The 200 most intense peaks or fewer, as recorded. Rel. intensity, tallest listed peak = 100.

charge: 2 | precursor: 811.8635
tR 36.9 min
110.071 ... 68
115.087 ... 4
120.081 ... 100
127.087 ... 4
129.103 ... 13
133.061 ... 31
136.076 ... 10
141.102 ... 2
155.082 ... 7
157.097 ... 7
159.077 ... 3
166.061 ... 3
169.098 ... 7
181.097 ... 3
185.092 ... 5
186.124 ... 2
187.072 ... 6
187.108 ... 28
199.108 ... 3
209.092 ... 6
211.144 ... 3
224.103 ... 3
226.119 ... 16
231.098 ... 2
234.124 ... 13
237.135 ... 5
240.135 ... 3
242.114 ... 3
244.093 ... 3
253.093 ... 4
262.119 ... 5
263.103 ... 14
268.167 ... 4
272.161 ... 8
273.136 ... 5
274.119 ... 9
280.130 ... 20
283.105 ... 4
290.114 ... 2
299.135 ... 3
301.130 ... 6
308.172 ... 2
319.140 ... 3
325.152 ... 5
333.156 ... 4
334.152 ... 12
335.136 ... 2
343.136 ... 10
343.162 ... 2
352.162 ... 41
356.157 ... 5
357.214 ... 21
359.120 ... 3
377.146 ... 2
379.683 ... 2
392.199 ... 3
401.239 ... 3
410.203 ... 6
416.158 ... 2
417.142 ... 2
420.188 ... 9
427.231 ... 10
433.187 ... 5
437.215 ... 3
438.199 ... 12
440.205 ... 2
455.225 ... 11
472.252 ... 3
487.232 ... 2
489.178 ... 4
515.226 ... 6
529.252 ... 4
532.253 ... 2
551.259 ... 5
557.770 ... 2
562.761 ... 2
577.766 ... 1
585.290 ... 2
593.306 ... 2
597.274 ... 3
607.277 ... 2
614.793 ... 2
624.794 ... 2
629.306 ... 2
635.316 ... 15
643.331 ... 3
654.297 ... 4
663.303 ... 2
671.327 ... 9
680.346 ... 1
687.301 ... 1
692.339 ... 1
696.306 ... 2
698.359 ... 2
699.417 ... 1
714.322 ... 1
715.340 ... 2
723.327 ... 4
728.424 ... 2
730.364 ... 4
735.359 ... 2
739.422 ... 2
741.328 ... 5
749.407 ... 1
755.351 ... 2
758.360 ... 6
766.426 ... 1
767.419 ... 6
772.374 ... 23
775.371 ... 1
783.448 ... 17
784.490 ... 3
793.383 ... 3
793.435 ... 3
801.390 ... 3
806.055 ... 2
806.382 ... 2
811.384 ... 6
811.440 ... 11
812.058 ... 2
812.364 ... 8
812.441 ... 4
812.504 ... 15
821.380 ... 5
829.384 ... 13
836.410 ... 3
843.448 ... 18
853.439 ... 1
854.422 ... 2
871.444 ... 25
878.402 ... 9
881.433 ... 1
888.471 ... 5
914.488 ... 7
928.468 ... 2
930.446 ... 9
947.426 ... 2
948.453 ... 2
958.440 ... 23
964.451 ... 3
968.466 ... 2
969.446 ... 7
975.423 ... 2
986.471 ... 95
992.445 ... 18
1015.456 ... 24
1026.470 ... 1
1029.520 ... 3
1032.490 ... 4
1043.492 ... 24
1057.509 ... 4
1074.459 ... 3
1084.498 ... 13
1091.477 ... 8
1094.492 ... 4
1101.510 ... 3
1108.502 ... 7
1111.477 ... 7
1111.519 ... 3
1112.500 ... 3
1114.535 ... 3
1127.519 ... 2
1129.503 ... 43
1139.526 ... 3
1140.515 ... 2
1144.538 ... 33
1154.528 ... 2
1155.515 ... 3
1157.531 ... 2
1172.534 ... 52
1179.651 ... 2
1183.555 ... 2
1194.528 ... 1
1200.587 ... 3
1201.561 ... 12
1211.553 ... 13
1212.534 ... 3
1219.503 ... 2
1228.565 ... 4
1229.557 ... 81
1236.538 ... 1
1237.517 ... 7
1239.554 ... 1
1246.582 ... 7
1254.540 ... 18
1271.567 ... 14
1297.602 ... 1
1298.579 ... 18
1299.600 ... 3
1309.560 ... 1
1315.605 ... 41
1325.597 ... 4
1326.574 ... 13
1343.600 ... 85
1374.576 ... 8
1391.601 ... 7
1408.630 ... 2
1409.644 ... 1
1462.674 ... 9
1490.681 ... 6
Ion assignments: 133.061 = y1 +N | 280.130 = y2 +F | 1108.502 = y10 | 1271.567 = y11 +Y | 1408.630 = y12 +H | 352.162 = b3 +DVH | 515.226 = b4 +Y | 671.327 = b5 +R | 758.360 = b6 +S | 871.444 = b7 +L | 986.471 = b8 +D | 1043.492 = b9 +G | 1172.534 = b10 +E | 1229.557 = b11 +G | 1343.600 = b12 +N | 1490.681 = b13 +F | 262.119 = y2-H2O | 263.103 = y2-NH3 | 377.146 = y3-NH3 | 433.187 = y4-H2O | 1091.477 = y10-NH3 | 1254.540 = y11-NH3 | 1391.601 = y12-NH3 | 696.306 = y12-NH3²⁺ | 334.152 = b3-H2O | 654.297 = b5-NH3 | 741.328 = b6-NH3 | 853.439 = b7-H2O | 854.422 = b7-NH3 | 968.466 = b8-H2O | 969.446 = b8-NH3 | 1026.470 = b9-NH3 | 1154.528 = b10-H2O | 1155.515 = b10-NH3 | 577.766 = b10-H2O²⁺ | 1211.553 = b11-H2O | 1212.534 = b11-NH3 | 1325.597 = b12-H2O | 1326.574 = b12-NH3 | 663.303 = b12-H2O²⁺ | 187.108 = a2 | 487.232 = a4 | 643.331 = a5 | 730.364 = a6 | 843.448 = a7 | 1144.538 = a10 | 1201.561 = a11 | 1315.605 = a12 | 1462.674 = a13 | 159.077 = internal-GE-CO | 187.072 = internal-GE | 237.135 = internal-VH | 244.093 = internal-GEG | 273.136 = internal-HY-CO | 301.130 = internal-HY | 319.140 = internal-GNF | 359.120 = internal-DGEG | 472.252 = internal-RSLD | 110.071 = imm(H) | 120.081 = imm(F) | 136.076 = imm(Y) | 1409.644 = y12+i
First choice: DVHYRSLDGEGNFN
Conf.: confident
Molecular formula: C69H99N21O25 | Monoisotopic mass: 1621.7121 Da | Share of listed intensity explained: 58% | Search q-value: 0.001 | From protein: Myoferlin (MYOF, Q9NZM1) | Organism: Homo sapiens | Stretches of unproven order: D1-V2

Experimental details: Taxonomy: Homo sapiens. The sample: material: lung tumor tissue; clinical group: non-small cell lung carcinoma; extract: MHC class I immunoprecipitation (W6/32), eluted peptides. Was there a digestion step? No, the peptides were measured without protease treatment. Acquisition instrument: orbitrap.